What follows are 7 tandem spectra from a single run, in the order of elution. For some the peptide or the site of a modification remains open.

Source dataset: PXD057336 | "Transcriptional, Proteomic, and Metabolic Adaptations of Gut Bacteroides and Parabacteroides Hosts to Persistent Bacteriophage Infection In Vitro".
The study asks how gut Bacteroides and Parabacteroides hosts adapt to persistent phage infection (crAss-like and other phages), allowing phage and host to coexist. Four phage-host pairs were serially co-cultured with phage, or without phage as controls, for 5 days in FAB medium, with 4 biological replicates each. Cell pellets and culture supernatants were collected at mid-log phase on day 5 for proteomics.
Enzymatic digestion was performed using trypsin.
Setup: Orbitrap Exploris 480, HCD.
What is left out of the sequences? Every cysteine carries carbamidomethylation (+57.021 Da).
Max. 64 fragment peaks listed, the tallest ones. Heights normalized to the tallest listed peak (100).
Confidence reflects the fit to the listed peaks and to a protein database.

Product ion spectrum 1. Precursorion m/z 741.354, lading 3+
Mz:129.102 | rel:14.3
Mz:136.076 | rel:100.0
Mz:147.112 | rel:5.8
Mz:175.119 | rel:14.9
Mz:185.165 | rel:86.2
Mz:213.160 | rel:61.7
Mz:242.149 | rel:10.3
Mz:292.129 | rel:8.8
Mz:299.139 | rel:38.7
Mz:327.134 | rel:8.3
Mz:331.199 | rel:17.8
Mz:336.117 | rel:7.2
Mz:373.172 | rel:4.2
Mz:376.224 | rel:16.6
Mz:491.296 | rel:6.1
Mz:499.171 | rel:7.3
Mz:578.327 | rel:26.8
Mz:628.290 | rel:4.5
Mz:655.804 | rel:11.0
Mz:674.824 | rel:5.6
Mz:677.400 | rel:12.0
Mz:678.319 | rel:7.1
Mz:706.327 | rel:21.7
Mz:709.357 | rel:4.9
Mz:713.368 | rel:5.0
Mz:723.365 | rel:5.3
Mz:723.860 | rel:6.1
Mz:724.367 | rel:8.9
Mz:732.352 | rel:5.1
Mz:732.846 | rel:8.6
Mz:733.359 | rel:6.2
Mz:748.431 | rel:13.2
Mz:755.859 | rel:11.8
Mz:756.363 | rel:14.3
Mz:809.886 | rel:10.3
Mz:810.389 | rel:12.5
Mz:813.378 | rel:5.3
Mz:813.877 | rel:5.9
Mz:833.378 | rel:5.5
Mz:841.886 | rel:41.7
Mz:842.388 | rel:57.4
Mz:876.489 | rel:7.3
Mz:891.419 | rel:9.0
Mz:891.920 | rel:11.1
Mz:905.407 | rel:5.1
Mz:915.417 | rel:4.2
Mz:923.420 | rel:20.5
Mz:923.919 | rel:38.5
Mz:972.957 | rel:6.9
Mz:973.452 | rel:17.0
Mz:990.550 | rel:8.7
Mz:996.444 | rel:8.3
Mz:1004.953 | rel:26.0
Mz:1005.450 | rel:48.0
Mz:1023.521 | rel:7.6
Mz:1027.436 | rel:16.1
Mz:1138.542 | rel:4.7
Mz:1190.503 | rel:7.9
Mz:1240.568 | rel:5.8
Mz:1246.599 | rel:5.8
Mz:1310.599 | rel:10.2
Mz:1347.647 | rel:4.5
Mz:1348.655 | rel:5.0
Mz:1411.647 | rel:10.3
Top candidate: LVYYGDVTGDDM(+15.99)QAVSSTKR as its M+1 isotope, probability 0.99
Elemental formula: C94H149N25O35S
Calculated monoisotopic mass: 2220.0369 Da
Peaks accounted for: 136.076 -> Y immonium; 175.119 -> y(1)+; 185.165 -> a(2)+; 213.160 -> b(2)+; 299.139 -> internal YY-CO; 327.134 -> internal YY; 336.117 -> internal YGD; 373.172 -> internal GDVT; 376.224 -> b(3)+; 491.296 -> y(4)+; 578.327 -> y(5)+; 655.804 -> y(12)++; 677.400 -> y(6)+; 706.327 -> y(13)++; 723.860 -> y(14)-CH4SO++; 724.367 -> y(14)-CH4SO++ iso1; 748.431 -> y(7)+; 755.859 -> y(14)++; 756.363 -> y(14)++ iso1; 809.886 -> y(16)-CH4SO++; 810.389 -> y(16)-CH4SO++ iso1; 813.378 -> y(15)++; 813.877 -> y(15)++ iso1; 833.378 -> y(16)-NH3++; 841.886 -> y(16)++; 842.388 -> y(16)++ iso1; 876.489 -> y(8)+; 891.419 -> y(17)-CH4SO++; 891.920 -> y(17)-CH4SO++ iso1; 923.420 -> y(17)++; 923.919 -> y(17)++ iso1; 996.444 -> y(18)-NH3++; 1004.953 -> y(18)++; 1005.450 -> y(18)++ iso1; 1023.521 -> y(9)+; 1138.542 -> y(10)+; 1246.599 -> y(12)-CH4SO+; 1310.599 -> y(12)+; 1347.647 -> y(13)-CH4SO+; 1348.655 -> y(13)-CH4SO+ iso1; 1411.647 -> y(13)+

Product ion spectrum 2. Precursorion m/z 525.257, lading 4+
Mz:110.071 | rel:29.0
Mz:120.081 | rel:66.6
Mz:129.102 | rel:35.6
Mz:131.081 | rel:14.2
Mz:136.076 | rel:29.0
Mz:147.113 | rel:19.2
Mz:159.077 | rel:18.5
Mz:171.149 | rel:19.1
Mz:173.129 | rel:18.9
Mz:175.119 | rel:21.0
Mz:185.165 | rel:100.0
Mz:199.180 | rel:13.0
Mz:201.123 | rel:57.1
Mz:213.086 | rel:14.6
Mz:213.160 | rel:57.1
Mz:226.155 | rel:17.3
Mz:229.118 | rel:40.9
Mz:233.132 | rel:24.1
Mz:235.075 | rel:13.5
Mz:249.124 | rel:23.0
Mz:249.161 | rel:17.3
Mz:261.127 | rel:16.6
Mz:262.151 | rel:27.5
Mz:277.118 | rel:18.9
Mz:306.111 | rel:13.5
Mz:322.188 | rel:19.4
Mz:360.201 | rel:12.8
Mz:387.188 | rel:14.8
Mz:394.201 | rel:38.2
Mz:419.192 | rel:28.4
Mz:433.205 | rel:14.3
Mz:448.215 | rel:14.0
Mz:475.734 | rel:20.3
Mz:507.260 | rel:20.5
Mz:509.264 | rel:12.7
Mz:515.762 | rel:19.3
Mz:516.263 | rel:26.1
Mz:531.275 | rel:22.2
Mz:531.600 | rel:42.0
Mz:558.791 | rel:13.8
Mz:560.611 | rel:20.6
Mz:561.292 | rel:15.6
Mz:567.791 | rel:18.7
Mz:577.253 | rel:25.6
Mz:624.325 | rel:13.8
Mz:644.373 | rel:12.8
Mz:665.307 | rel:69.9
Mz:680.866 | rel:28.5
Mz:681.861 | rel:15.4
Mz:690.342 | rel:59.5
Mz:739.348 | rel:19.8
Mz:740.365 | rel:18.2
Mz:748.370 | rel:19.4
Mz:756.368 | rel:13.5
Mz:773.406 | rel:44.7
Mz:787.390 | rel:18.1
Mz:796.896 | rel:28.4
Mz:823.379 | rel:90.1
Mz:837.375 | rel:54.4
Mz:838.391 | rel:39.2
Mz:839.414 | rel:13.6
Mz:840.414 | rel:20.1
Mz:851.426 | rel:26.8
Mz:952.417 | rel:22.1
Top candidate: ASM(+15.99)ISPDFVGHTVAVHN(+0.98)GNK, probability 0.75 or ASM(+15.99)ISPDFVGHTVAVHNGN(+0.98)K, probability 0.20
Peaks accounted for (first sequence): 110.071 -> H immonium; 120.081 -> F immonium; 129.102 -> y(1)-H2O+; 131.081 -> y(2)++; 147.113 -> y(1)+; 159.077 -> b(2)+; 277.118 -> y(5)-NH3++; 306.111 -> b(3)+; 419.192 -> b(4)+; 433.205 -> y(4)+; 531.600 -> y(15)+++; 560.611 -> y(16)+++; 567.791 -> y(11)++; 740.365 -> y(7)+; 748.370 -> y(14)++; 796.896 -> y(15)++; 840.414 -> y(16)++

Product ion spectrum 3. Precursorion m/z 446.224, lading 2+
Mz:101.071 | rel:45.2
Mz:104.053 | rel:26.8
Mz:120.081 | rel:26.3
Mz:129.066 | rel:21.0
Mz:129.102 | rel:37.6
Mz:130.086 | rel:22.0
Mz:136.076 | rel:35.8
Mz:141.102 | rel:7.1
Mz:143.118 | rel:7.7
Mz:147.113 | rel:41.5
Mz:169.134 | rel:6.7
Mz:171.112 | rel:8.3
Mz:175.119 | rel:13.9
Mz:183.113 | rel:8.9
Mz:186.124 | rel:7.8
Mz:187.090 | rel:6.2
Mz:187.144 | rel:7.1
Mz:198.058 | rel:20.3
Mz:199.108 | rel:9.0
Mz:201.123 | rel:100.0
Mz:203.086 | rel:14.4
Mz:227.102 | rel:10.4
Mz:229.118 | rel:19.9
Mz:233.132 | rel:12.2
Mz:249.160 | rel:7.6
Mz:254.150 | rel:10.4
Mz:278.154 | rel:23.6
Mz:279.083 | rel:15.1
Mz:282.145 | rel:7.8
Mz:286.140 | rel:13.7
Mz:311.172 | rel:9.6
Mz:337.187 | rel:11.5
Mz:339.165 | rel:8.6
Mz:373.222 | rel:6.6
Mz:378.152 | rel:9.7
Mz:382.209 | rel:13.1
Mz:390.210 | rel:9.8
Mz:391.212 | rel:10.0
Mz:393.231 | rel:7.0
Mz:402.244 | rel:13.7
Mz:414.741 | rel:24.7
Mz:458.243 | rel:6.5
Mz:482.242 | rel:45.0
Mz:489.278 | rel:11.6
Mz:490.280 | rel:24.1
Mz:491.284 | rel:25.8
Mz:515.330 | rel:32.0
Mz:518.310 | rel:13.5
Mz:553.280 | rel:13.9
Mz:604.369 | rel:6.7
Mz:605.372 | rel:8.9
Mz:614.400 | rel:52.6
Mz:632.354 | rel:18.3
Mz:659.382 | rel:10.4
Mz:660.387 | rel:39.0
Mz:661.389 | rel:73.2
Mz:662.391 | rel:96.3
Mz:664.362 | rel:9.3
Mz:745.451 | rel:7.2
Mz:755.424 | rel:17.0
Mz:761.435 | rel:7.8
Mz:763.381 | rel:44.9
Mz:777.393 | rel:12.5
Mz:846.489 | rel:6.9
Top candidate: GAN(-17.03)IAGFMK, probability 0.70 or other, probability 0.30
Peaks accounted for: 101.071 -> a(2)+; 104.053 -> M immonium; 120.081 -> F immonium; 129.066 -> b(2)+; 129.102 -> y(1)-H2O+; 130.086 -> y(1)-NH3+; 147.113 -> y(1)+; 278.154 -> y(2)+; 282.145 -> internal AN(-17.03)I; 311.172 -> a(4)+; 339.165 -> b(4)+; 482.242 -> y(4)+; 553.280 -> y(5)+; 763.381 -> y(7)+

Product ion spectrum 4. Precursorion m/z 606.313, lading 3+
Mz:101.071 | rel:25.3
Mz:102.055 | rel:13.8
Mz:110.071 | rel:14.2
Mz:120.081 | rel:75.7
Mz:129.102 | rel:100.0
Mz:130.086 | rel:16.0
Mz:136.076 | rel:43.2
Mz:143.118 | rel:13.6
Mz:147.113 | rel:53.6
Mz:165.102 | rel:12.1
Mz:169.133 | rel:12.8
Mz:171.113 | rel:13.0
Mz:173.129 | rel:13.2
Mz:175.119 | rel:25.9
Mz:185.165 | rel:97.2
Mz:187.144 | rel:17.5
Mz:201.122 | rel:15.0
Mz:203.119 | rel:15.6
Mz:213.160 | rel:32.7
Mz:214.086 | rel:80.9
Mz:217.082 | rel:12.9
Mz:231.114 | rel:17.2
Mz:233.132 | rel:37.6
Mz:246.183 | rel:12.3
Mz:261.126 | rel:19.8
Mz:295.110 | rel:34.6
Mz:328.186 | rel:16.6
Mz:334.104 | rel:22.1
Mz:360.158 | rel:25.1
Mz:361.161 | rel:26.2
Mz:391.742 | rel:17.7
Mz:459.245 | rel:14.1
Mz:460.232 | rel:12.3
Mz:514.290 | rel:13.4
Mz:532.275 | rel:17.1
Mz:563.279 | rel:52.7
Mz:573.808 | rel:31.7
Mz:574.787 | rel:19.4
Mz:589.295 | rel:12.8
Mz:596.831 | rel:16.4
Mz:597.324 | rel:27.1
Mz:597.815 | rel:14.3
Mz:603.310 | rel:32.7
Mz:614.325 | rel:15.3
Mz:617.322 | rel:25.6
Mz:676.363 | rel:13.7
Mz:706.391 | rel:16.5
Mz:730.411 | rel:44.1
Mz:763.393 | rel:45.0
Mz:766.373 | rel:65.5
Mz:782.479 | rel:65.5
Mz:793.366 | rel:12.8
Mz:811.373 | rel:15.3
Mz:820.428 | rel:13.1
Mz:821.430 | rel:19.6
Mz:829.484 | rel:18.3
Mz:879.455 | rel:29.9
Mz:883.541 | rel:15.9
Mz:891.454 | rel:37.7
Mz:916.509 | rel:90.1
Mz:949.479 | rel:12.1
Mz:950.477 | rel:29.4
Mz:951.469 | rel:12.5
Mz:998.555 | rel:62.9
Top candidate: GKFNYNSIQSLSTEAR as its M+2 isotope, probability 0.90
Elemental formula: C78H123N23O27
Calculated monoisotopic mass: 1813.8959 Da
Peaks accounted for: 101.071 -> Q immonium; 102.055 -> E immonium; 120.081 -> F immonium; 136.076 -> Y immonium; 175.119 -> y(1)+; 563.279 -> y(5)+; 603.310 -> y(11)++; 676.363 -> y(6)+; 763.393 -> y(7)+; 793.366 -> b(7)-H2O+; 811.373 -> b(7)+; 891.454 -> y(8)+

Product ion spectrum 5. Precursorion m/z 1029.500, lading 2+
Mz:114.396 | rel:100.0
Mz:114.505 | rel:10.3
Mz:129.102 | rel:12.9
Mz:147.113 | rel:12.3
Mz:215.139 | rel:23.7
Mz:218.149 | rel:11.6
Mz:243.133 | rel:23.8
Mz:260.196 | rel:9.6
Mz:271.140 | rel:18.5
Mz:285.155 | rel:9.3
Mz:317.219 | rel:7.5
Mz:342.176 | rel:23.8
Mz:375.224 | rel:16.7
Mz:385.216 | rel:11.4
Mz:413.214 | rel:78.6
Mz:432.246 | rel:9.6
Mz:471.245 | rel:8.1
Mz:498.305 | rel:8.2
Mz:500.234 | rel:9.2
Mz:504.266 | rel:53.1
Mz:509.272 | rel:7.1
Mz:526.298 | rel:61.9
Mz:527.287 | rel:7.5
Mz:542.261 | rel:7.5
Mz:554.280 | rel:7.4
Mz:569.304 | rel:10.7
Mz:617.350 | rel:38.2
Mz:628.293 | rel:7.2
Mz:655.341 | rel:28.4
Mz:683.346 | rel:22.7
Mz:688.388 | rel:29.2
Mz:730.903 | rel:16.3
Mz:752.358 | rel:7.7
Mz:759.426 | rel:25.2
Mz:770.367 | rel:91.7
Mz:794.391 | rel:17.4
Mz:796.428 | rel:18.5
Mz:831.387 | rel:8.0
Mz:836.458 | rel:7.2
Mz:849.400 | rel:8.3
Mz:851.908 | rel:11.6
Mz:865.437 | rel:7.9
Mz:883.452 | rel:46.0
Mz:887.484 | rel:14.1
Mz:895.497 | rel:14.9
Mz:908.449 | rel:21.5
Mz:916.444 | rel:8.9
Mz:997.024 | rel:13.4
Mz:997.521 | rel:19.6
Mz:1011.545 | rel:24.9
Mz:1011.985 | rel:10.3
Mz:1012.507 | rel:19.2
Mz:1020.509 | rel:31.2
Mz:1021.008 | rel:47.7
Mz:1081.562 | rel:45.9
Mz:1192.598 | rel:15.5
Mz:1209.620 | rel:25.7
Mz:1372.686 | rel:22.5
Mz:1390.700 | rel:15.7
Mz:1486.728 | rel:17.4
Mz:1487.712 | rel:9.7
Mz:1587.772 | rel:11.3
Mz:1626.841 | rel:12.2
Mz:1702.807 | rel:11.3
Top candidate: EILDTNYQGEVINHDVAK, probability 0.90
Elemental formula: C89H140N24O32
Calculated monoisotopic mass: 2057.0065 Da
Peaks accounted for: 129.102 -> y(1)-H2O+; 147.113 -> y(1)+; 215.139 -> a(2)+; 218.149 -> y(2)+; 243.133 -> b(2)+; 317.219 -> y(3)+; 432.246 -> y(4)+; 471.245 -> b(4)+; 504.266 -> y(9)-NH3++; 554.280 -> b(5)-H2O+; 569.304 -> y(5)+; 683.346 -> y(6)+; 794.391 -> y(14)++; 796.428 -> y(7)+; 831.387 -> b(7)-H2O+; 849.400 -> b(7)+; 851.908 -> y(15)++; 895.497 -> y(8)+; 908.449 -> y(16)++; 1020.509 -> precursor-H2O++; 1021.008 -> precursor-H2O++ iso1; 1081.562 -> y(10)+; 1192.598 -> y(11)-NH3+; 1209.620 -> y(11)+; 1372.686 -> y(12)+; 1486.728 -> y(13)+; 1587.772 -> y(14)+; 1702.807 -> y(15)+

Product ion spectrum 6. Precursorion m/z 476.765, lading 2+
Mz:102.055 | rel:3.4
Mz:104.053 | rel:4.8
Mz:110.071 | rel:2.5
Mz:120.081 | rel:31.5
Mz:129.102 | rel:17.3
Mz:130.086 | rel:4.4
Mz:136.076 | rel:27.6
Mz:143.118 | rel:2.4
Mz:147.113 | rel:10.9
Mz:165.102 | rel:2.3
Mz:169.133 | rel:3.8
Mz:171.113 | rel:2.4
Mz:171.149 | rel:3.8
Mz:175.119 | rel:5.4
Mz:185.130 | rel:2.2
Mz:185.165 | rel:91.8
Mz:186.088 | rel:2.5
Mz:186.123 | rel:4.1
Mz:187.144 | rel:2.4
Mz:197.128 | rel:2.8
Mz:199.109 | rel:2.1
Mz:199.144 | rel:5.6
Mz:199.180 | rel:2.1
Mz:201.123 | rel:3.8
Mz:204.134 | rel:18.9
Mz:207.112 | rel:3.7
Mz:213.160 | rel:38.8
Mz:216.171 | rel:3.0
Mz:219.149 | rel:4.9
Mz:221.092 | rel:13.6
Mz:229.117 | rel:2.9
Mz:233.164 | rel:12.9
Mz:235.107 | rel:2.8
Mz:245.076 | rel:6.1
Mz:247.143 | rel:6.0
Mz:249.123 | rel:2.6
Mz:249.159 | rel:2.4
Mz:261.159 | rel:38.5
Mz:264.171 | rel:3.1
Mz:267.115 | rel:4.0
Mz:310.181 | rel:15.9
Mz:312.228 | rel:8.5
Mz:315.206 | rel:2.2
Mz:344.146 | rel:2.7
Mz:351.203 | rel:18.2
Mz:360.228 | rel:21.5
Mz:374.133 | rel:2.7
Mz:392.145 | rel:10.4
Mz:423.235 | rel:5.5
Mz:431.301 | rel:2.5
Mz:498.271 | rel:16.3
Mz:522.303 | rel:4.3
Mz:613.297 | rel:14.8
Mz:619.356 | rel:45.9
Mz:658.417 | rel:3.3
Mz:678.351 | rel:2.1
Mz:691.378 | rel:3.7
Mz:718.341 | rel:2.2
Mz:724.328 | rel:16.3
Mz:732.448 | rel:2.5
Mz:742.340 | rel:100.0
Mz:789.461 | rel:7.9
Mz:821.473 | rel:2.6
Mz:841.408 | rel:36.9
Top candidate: YGLPVTFR, probability 0.99
Elemental formula: C46H69N11O11
Calculated monoisotopic mass: 951.5178 Da
Peaks accounted for: 120.081 -> F immonium; 136.076 -> Y immonium; 175.119 -> y(1)+; 221.092 -> b(2)+; 310.181 -> y(5)++; 423.235 -> y(3)+; 522.303 -> y(4)+; 619.356 -> y(5)+; 789.461 -> y(7)+

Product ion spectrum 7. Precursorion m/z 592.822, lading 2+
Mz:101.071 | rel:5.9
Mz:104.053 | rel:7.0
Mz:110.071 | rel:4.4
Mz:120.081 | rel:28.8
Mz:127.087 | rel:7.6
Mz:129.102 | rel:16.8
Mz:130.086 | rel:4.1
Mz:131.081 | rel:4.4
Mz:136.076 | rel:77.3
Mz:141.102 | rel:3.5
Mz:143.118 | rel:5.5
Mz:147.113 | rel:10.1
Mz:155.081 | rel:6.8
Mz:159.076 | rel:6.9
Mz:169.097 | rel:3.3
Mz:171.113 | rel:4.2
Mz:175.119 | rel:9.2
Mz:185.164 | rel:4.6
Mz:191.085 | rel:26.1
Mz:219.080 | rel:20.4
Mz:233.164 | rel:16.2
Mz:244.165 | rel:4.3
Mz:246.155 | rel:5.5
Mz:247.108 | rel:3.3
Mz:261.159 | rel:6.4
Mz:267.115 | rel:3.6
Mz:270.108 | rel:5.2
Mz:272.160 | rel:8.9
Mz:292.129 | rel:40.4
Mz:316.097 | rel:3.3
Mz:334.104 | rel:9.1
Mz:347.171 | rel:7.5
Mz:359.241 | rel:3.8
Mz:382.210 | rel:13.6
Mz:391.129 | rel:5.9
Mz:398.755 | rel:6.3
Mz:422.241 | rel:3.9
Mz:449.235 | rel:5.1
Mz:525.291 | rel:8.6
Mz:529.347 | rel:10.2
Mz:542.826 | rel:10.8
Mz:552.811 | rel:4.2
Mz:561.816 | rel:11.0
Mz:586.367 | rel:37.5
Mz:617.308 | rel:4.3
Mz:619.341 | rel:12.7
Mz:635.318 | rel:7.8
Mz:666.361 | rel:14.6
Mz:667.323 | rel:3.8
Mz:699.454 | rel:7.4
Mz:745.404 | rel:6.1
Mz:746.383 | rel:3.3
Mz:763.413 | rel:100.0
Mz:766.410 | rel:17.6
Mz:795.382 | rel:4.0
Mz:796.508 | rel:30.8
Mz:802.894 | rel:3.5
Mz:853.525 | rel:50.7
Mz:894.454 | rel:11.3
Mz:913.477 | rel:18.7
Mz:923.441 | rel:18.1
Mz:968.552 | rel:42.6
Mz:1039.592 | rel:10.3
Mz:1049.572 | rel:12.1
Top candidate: SAIFFGLSGTGK, probability 0.85 or other, probability 0.15
Elemental formula: C55H85N13O16
Calculated monoisotopic mass: 1183.6237 Da
Peptide ends: one end was not made by the enzyme
Peaks accounted for: 120.081 -> F immonium; 129.102 -> y(1)-H2O+; 130.086 -> y(1)-NH3+; 131.081 -> a(2)+; 147.113 -> y(1)+; 159.076 -> b(2)+; 244.165 -> a(3)+; 272.160 -> b(3)+; 449.235 -> y(5)+; 619.341 -> y(7)+; 766.410 -> y(8)+; 913.477 -> y(9)+